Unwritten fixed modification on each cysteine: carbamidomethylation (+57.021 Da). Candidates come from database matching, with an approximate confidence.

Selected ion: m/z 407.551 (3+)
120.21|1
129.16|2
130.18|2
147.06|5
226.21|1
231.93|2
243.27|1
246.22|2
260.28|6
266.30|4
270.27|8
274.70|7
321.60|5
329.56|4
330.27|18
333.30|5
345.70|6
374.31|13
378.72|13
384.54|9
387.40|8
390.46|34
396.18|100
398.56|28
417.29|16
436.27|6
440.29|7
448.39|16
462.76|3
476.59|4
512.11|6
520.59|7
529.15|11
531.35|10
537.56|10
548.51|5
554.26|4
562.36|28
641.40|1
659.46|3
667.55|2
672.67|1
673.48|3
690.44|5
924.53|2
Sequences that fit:
1. RLFNQNDSVK 99%
Modifications: none
Elemental formula: C52H85N17O17
Matched intensity: 37%
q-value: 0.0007
Organism: Staphylococcus aureus
Order not shown by the fragments: R1-L2
Assigned peaks: 147.06 [y1+]; 246.22 [y2+]; 266.30 [b4++]; 270.27 [b2+]; 330.27 [b5++]; 333.30 [y3+]; 345.70 [y6++]; 387.40 [b6++]; 417.29 [b3+]; 448.39 [y4+]; 476.59 [y8++]; 529.15 [b9-H2O++ or b9-NH3++]; 531.35 [b4+]; 537.56 [b9++]; 562.36 [y5+]; 659.46 [b5+]; 690.44 [y6+]

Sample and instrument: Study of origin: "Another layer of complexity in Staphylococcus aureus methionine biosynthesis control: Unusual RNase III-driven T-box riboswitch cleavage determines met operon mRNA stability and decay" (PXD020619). Taxonomy: Staphylococcus aureus subsp. aureus str. Newman. Recorded for this sample: strain: Newman; material: cells; medium: chemically defined medium without methionine; treatment: methionine addition after methionine deprivation; dose: 10 mM methionine. Digestion enzyme: trypsin. Fragment tolerance: 0.5 m/z.